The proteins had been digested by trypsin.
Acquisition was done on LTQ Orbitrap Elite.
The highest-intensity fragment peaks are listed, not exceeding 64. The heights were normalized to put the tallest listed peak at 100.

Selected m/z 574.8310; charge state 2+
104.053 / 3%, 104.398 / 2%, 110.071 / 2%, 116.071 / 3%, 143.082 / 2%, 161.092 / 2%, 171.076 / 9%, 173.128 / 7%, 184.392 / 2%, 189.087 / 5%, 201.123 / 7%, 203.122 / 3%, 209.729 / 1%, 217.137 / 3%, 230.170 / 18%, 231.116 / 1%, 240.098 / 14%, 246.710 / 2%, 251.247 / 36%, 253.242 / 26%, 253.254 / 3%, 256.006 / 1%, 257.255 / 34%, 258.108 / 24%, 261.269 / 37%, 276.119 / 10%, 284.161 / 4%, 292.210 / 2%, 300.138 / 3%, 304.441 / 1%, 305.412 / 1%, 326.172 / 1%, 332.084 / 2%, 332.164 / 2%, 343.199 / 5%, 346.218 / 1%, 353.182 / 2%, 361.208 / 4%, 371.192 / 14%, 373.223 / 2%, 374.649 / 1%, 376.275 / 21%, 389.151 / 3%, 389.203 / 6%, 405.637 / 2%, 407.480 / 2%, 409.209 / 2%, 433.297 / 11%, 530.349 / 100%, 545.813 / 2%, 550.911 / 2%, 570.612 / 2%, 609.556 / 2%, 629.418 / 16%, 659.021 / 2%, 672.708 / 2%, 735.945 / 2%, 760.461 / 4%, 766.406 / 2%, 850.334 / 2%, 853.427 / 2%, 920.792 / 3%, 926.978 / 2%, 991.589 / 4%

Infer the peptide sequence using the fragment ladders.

Precursor neutral mass is 1147.647 Da (m/z 574.8310, charge state 2+).

We read the y series from the C-terminus, starting from water plus a proton (19.018):
y1 376.275: +357.257 = K(+229.16)
y2 433.297: +57.022 = G
y3 530.349: +97.052 = P
y4 629.418: +99.069 = V
y5 760.461: +131.043 = M
Between the last y ion and the whole peptide (MH+): 388.19 = a stretch that the mass alone does not identify

For the b series, read from the N-terminus and start from a proton (1.007):
b2 189.087: +188.080 = perhaps G + M, or S + T (order unknown)
b3 276.119: +87.032 = S
b4 389.203: +113.084 = L/I

So far the sequence reads (188.080 Da)SLMVPGK(+229.16), with masses in place of the unread parts. L stands for leucine or isoleucine, which have the same mass.

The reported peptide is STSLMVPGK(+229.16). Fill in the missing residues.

Gap 188.080 -> ST (188.080)
The whole peptide comes to 1147.647 Da, against 1147.647 measured.

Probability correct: 99%
Marked peaks: M immonium (104.05), a2 (161.09), b2-H2O (171.08), int(SL-CO) (173.13), b2 (189.09), int(SL) (201.12), int(MV-CO) (203.12), intact tag (230.17), int(MV) (231.12), b3-H2O (258.11), b3 (276.12), int(SLM) (332.16), a4 (361.21), b4-H2O (371.19), y1 (376.28), b4 (389.20), y2 (433.30), y3 (530.35), y4 (629.42), y5 (760.46)